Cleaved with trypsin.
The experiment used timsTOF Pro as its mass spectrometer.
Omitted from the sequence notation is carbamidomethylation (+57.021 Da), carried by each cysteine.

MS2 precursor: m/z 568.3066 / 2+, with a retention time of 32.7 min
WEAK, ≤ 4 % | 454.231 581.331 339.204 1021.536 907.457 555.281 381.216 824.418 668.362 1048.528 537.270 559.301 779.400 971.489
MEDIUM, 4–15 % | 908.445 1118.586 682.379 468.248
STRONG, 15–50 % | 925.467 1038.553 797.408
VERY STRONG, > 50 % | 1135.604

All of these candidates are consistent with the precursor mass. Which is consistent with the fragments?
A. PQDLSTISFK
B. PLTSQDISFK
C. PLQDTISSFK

(C)

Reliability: confident
Peak assignments: {"b3": 339.20, "y3": 381.22, "b4": 454.23, "y4": 468.25, "b5-H2O": 537.27, "b5": 555.28, "precursor-H2O^2": 559.30, "y5": 581.33, "b6": 668.36, "y6": 682.38, "y7-H2O": 779.40, "y7": 797.41, "b8-H2O": 824.42, "y8-H2O": 907.46, "y8-NH3": 908.45, "y8": 925.47, "b9-H2O": 971.49, "y9-NH3": 1021.54, "y9": 1038.55, "precursor": 1135.60}